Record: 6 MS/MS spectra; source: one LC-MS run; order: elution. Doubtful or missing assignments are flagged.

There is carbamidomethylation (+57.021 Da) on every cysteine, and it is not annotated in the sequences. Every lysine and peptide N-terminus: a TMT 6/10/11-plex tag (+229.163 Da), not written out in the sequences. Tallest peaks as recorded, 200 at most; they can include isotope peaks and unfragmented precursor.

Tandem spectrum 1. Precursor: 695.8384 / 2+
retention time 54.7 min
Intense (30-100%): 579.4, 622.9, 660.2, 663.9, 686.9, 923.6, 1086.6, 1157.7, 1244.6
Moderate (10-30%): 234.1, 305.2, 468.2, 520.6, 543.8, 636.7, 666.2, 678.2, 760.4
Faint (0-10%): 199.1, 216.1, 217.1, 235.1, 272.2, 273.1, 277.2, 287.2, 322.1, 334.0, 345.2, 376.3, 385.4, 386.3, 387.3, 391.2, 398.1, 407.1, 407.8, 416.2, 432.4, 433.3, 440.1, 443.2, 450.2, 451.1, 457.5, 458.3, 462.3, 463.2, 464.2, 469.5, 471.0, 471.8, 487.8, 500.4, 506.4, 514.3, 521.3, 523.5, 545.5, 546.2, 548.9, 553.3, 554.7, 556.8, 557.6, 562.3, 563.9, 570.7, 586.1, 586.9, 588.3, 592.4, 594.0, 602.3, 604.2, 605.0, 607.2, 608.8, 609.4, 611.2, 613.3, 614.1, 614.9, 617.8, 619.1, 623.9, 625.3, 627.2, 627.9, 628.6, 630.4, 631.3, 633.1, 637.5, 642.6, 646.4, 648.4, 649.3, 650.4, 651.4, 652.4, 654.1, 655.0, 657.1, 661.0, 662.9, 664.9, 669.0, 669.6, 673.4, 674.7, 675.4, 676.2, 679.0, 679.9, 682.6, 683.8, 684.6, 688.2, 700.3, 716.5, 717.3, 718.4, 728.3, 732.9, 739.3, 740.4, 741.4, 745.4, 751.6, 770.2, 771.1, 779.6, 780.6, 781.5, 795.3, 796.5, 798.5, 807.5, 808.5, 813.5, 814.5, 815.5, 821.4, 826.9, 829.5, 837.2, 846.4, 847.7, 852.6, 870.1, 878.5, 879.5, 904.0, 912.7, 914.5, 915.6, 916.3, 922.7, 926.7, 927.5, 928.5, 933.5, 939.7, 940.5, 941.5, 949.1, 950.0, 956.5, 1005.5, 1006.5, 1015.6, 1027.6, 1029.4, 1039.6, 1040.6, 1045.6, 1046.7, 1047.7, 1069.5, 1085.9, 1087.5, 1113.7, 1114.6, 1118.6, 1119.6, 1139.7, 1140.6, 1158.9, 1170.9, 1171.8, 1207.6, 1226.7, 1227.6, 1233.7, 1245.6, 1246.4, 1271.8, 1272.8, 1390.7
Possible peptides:
- DISTNYYASQ (very strong, 99%)
Mods: only the fixed ones
Formula: C58[13C]4H92N13[15N]O22
Share of listed intensity explained: 48%
Protein match: Endoplasmin (HSP90B1, P14625)
Specificity: one end was not made by the enzyme
Fragment assignments:
234.1,y2+
287.2,y3-H2O+
305.2,y3+
450.2,y4-H2O+
451.1,y4-H2O+ 13C
458.3,b2+
468.2,y4+
545.5,b3+
631.3,y5+
646.4,b4+
686.9,prec-H2O++
745.4,y6+
760.4,b5+
846.4,y7+
923.6,b6+
933.5,y8+
1046.7,y9+
1047.7,y9+ 13C
1086.6,b7+
1087.5,b7+ 13C
1157.7,b8+
1227.6,b9-NH3+
1244.6,b9+
1245.6,b9+ 13C

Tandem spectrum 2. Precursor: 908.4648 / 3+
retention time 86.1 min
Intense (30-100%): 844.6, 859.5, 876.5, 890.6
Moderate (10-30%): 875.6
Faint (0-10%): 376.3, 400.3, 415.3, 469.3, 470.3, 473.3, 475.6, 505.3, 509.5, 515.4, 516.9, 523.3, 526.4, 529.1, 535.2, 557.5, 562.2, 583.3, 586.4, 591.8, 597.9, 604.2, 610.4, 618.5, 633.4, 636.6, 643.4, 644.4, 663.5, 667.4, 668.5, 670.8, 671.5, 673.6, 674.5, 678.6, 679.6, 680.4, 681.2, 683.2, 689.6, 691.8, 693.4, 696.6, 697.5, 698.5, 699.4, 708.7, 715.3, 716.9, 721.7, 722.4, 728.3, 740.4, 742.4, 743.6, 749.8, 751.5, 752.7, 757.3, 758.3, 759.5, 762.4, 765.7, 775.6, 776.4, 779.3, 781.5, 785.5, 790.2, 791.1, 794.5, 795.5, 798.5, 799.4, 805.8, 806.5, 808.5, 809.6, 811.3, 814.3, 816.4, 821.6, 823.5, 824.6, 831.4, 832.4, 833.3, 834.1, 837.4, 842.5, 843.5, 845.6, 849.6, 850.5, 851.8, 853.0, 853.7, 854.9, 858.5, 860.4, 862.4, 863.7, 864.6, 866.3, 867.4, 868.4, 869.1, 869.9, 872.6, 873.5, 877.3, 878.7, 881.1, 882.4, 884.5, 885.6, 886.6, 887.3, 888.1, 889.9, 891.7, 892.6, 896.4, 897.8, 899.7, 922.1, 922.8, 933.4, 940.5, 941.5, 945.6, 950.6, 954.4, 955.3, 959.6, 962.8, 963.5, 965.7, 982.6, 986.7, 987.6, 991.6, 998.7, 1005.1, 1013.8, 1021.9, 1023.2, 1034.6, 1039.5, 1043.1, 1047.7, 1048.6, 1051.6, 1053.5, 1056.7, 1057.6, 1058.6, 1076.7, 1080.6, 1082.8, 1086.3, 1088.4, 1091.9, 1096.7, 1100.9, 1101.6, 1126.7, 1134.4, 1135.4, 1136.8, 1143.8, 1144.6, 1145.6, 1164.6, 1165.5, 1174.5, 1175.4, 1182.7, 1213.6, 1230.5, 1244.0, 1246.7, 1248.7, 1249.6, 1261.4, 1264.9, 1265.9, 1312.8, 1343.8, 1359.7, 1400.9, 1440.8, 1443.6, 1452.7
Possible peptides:
- HGSM[Oxidation]VSLVSGASGYSATSTSSFK isolated at M+1 (very strong, 98%)
Mods: oxidation on M4
Formula: C111[13C]8H190N28[15N]2O40S
Share of listed intensity explained: 14%
Protein match: Ceramide transfer protein (CERT1, Q9Y5P4)
Fragment assignments:
376.3,y1+
523.3,y2+
610.4,y3+
697.5,y4+
698.5,y4+ 13C
790.2,b14++ or y14++
798.5,y5+
799.4,y5+ 13C
844.6,b6+
845.6,b6+ 13C
885.6,y6+
1057.6,y8+
1058.6,y8+ 13C
1144.6,y9+

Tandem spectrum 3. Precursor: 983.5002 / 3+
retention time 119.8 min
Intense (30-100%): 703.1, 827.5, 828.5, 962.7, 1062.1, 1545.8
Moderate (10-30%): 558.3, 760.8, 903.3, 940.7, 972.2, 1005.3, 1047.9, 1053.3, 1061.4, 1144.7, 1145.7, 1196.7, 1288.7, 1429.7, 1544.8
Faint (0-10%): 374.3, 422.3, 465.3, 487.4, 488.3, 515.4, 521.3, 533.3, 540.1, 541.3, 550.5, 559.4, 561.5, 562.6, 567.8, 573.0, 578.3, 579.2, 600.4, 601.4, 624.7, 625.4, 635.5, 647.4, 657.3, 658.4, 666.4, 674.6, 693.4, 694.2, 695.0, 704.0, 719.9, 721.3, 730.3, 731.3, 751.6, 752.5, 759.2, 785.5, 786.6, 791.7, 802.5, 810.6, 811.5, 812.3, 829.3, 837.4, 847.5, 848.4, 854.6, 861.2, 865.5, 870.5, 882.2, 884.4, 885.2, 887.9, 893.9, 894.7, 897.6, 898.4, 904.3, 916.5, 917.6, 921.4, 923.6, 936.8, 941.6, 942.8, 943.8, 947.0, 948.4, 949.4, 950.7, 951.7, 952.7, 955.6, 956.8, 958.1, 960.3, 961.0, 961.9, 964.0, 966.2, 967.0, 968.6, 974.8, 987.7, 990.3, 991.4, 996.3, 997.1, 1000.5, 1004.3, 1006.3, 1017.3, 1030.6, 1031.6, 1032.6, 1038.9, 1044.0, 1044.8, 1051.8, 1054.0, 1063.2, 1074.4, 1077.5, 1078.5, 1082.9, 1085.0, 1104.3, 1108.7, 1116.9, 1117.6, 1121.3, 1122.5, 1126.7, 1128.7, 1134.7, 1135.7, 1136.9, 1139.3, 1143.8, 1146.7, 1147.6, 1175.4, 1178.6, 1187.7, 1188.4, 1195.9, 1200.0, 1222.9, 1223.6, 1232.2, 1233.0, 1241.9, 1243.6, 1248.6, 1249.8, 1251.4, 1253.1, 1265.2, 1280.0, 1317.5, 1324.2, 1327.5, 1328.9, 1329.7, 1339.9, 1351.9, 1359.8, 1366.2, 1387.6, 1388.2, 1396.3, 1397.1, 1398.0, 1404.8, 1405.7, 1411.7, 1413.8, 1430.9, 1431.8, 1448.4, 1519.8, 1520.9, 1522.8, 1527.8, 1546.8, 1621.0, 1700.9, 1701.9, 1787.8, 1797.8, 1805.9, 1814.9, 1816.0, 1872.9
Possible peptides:
- SGLLGQMNNPSTN[Deamidated]GVNGHLPGDALAAGR (very strong, 98%)
Mods: deamidation on N13
Formula: C120[13C]4H203N38[15N]O42S
Share of listed intensity explained: 43%
Protein match: Mediator of RNA polymerase II transcription subunit 4 (MED4, Q9NPJ6)
Fragment assignments:
558.3,y6+
559.4,y6+ 13C
600.4,b4+
601.4,b4+ 13C
694.2,y15-H2O++ or y15-NH3++
703.1,y15++
760.8,y16++
785.5,b6+
786.6,b6+ 13C
827.5,y9+
828.5,y9+ 13C
903.3,y19++
916.5,b7+
940.7,y10+
941.6,y10+ 13C
1005.3,b18++
1030.6,b8+
1061.4,b19++
1077.5,y11+
1134.7,y12+
1135.7,y12+ 13C
1144.7,b9+
1145.7,b9+ 13C
1248.6,y13+
1404.8,y15+
1405.7,y15+ 13C
1411.7,b12-H2O+
1429.7,b12+
1430.9,b12+ 13C
1519.8,y16+
1520.9,y16+ 13C
1544.8,b13+
1700.9,b15+

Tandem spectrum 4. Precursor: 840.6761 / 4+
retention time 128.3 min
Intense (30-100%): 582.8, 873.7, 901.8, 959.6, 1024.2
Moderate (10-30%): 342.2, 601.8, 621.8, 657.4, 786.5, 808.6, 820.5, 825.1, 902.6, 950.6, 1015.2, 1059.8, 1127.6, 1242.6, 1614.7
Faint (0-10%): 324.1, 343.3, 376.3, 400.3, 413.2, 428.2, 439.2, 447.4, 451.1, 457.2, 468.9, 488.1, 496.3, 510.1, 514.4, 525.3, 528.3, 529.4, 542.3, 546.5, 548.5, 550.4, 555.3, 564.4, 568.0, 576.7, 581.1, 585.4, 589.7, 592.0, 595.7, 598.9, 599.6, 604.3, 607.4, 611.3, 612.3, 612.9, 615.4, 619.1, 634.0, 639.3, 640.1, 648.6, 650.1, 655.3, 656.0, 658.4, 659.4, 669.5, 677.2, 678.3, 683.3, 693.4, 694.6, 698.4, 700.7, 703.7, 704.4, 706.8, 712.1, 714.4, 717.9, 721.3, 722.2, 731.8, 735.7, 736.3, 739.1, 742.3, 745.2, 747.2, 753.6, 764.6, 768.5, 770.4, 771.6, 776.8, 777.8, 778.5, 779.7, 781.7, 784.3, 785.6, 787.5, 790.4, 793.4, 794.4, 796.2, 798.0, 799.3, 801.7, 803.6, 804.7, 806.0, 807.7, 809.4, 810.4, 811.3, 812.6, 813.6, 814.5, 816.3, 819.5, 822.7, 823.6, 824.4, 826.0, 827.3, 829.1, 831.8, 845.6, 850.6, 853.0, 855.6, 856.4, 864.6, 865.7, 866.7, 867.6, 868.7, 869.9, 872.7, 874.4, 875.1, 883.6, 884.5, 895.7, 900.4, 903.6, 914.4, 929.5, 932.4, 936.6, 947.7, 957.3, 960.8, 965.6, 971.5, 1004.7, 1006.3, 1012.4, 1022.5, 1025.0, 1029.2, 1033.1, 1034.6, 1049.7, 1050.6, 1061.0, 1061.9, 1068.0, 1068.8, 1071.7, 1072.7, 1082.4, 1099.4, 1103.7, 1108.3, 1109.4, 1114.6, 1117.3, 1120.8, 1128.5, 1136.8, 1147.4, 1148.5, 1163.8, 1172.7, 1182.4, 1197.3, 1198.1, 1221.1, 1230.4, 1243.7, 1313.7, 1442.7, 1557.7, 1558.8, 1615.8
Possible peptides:
- IGEEQS[Formyl]PEDAEDGPPELLFIHGGHTAK (strong, 85%)
- something unlisted (very weak, 15%)
Mods: formylation on S6
Formula: C142[13C]8H229N35[15N]2O50
Share of listed intensity explained: 57%
Protein match: Histone-binding protein RBBP4 (RBBP4, Q09028)
Fragment assignments:
376.3,y1+
529.4,b3+
548.5,y3+
582.8,y14+++
601.8,y15+++
621.8,b9++
640.1,y16+++
657.4,b10++
768.5,b5-H2O+
786.5,b5+
787.5,b5+ 13C
820.5,y21+++
825.1,y13++
873.7,y14++
884.5,b6-NH3+
901.8,y23+++ or y15++
936.6,y7+
950.6,y16-H2O++
959.6,y16++
1015.2,y17-H2O++
1024.2,y17++
1059.8,y18++
1127.6,b8+
1128.5,b8+ 13C
1242.6,b9+
1243.7,b9+ 13C
1313.7,b10+
1442.7,b11+
1557.7,b12+
1558.8,b12+ 13C
1614.7,b13+
1615.8,b13+ 13C

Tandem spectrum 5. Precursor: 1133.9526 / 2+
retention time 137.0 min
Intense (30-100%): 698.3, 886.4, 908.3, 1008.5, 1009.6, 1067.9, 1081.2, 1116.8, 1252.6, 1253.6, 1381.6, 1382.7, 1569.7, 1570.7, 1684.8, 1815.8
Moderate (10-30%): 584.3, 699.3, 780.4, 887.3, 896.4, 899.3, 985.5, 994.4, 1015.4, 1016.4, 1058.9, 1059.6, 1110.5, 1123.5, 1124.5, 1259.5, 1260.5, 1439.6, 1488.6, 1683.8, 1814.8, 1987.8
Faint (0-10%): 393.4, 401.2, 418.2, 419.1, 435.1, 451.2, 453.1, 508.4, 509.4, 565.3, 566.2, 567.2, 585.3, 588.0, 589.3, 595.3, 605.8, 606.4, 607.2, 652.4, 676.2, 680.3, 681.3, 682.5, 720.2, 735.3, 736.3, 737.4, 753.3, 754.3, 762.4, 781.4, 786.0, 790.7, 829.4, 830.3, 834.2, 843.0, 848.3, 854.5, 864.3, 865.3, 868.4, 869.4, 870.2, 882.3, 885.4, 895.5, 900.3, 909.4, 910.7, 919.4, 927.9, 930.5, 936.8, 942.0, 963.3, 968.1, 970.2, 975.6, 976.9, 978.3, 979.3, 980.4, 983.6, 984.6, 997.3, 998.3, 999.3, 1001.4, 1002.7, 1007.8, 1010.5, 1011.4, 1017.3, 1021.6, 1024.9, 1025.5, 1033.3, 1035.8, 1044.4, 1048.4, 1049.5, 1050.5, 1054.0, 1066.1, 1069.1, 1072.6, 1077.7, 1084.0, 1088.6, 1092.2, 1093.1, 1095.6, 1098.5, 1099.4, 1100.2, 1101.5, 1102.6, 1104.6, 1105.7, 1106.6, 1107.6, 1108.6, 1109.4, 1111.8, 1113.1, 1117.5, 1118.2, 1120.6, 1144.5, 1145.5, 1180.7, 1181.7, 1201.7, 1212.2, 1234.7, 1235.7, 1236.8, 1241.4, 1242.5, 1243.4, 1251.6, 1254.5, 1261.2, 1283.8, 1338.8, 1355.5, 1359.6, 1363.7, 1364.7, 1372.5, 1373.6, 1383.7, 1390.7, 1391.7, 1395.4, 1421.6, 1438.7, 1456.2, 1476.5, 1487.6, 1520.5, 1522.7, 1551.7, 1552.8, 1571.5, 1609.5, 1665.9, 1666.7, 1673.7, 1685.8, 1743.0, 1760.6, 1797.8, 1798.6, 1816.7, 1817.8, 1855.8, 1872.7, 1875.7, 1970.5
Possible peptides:
- YDSGQDLDEEGMNMGDFD (very strong, 99%)
Mods: only the fixed ones
Formula: C90[13C]4H136N21[15N]O39S2
Share of listed intensity explained: 32%
Protein match: DnaJ homolog subfamily C member 7 (DNAJC7, Q99615)
Specificity: one end was not made by the enzyme
Fragment assignments:
453.1,y4+
508.4,b2+
566.2,y5-H2O+
584.3,y5+
595.3,b3+
652.4,b4+
680.3,y6-H2O+
698.3,y6+
699.3,y6+ 13C
762.4,b5-H2O+
780.4,b5+
781.4,b5+ 13C
829.4,y7+
830.3,y7+ 13C
869.4,y8-NH3+
870.2,y8-NH3+ 13C
886.4,y8+
887.3,y8+ 13C
895.5,b6+
1008.5,b7+
1015.4,y9+
1016.4,y9+ 13C
1123.5,b8+
1144.5,y10+
1145.5,y10+ 13C
1234.7,b9-H2O+
1252.6,b9+
1259.5,y11+
1355.5,y12-NH3+
1363.7,b10-H2O+
1364.7,b10-NH3+
1372.5,y12+
1381.6,b10+
1421.6,b11-NH3+
1438.7,b11+
1487.6,y13+
1551.7,b12-H2O+
1552.8,b12-NH3+
1569.7,b12+
1666.7,b13-NH3+
1683.8,b13+
1797.8,b14-NH3+
1798.6,b14-NH3+ 13C
1814.8,b14+

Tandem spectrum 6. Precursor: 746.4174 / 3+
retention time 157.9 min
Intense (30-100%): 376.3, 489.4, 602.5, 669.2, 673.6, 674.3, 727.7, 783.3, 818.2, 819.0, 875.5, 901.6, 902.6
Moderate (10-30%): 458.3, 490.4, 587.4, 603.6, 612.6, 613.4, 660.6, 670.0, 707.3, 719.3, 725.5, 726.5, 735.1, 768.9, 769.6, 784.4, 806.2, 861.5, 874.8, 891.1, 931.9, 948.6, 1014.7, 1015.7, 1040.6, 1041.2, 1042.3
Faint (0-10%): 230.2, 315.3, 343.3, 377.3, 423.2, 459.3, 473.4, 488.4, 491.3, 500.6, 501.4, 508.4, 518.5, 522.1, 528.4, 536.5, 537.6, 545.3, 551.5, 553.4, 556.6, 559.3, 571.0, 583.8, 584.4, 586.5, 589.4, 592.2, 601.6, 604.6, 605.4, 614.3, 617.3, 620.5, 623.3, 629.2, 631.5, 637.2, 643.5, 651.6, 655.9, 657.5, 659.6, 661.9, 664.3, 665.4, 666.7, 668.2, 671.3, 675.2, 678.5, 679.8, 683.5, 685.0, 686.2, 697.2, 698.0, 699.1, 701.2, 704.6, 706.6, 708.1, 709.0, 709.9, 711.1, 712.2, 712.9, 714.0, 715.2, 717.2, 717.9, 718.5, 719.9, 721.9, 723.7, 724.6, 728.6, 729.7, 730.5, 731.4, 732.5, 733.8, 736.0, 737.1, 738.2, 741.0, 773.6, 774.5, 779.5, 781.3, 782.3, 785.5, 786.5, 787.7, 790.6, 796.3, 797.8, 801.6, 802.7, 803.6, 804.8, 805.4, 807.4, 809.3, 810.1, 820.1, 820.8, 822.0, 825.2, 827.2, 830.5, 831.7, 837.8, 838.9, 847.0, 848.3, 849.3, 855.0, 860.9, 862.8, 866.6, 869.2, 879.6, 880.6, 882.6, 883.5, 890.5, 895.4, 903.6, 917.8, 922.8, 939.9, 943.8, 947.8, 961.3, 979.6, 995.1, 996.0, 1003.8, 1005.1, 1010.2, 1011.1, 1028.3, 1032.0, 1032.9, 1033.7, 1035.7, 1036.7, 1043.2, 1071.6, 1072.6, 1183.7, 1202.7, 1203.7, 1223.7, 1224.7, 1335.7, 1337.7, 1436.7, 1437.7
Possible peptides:
- LDSLQDIGMD[Dehydrated]HQALLK (moderate, 80%)
- something unlisted (very weak, 20%)
Fragment assignments:
315.3,a1+
343.3,b1+
376.3,y1+
377.3,y1+ 13C
458.3,b2+
459.3,b2+ 13C
489.4,y2+
490.4,y2+ 13C
545.3,b3+
602.5,y3+
603.6,y3+ 13C
612.6,y9++
669.2,y10++
673.6,y4+
719.3,b11++
783.3,b12++
786.5,b5+
787.7,b5+ 13C
801.6,y5+
802.7,y5+ 13C
901.6,b6+
931.9,b15++
1014.7,b7+
1015.7,b7+ 13C
1035.7,y7+
1071.6,b8+
1202.7,b9+
1436.7,b11+

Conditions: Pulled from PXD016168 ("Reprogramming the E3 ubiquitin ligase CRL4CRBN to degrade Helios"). Taxon: Homo sapiens. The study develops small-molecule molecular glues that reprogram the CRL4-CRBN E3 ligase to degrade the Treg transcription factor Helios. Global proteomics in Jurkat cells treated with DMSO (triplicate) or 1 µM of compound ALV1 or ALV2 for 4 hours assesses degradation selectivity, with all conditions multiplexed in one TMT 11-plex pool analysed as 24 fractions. Digestion protease: trypsin. Run on Orbitrap Fusion Lumos, fragmented with CID. Low-resolution MS/MS; allow 0.5 m/z on fragment masses.